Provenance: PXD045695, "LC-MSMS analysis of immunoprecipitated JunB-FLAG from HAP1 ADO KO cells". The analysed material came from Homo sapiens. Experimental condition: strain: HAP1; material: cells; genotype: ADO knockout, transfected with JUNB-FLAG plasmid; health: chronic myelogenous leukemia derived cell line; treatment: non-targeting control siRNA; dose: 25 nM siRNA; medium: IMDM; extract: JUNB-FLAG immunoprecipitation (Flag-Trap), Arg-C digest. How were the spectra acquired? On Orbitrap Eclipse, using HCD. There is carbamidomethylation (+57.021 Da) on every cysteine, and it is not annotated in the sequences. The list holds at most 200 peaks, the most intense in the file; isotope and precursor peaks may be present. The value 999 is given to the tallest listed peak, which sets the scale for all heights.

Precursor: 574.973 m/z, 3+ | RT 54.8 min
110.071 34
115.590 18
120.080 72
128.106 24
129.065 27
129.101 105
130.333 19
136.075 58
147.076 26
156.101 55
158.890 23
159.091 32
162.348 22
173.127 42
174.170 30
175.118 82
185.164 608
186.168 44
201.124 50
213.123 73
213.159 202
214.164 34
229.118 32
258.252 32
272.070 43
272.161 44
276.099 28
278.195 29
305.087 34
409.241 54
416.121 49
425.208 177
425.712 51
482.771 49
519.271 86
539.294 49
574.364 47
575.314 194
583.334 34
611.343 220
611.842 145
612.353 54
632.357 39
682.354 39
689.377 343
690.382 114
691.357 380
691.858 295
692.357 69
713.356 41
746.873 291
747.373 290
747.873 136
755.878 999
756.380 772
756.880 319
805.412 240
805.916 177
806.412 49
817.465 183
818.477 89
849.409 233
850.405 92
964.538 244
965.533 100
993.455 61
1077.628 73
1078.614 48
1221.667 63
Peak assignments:
| m/z | ion |
|---|---|
| 120.080 | immonium F |
| 173.127 | int. SL-28 |
| 175.118 | y1 |
| 185.164 | a2 |
| 186.168 | a2 13C |
| 201.124 | int. SL |
| 213.159 | b2 |
| 214.164 | b2 13C |
| 229.118 | int. VE |
| 409.241 | y7(2+) |
| 482.771 | y8(2+) |
| 519.271 | y4 |
| 611.343 | y11(2+) |
| 611.842 | y11(2+) 13C |
| 632.357 | y5 |
| 682.354 | y12-18(2+) |
| 689.377 | y6 |
| 690.382 | y6 13C |
| 691.357 | y12(2+) |
| 691.858 | y12(2+) 13C |
| 692.357 | y12(2+) 13C2 |
| 746.873 | y13-18(2+) |
| 747.373 | y13-18(2+) 13C |
| 747.873 | y13-18(2+) 13C2 |
| 755.878 | y13(2+) |
| 756.380 | y13(2+) 13C |
| 756.880 | y13(2+) 13C2 |
| 805.412 | y14(2+) |
| 805.916 | y14(2+) 13C |
| 806.412 | y14(2+) 13C2 |
| 817.465 | y7 |
| 964.538 | y8 |
| 965.533 | y8 13C |
| 1077.628 | y9 |
| 1221.667 | y11 |
Candidate: LVECGSLFKGICALR
P(correct): 99%
Competing matches: none
Calculated monoisotopic mass: 1721.8957 Da
Explained intensity: 78%
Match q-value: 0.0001
Protein match: Plexin-B2 (PLXNB2, O15031)
Residues: 109-123
Order not shown by the fragments: G5-S6, C12-L14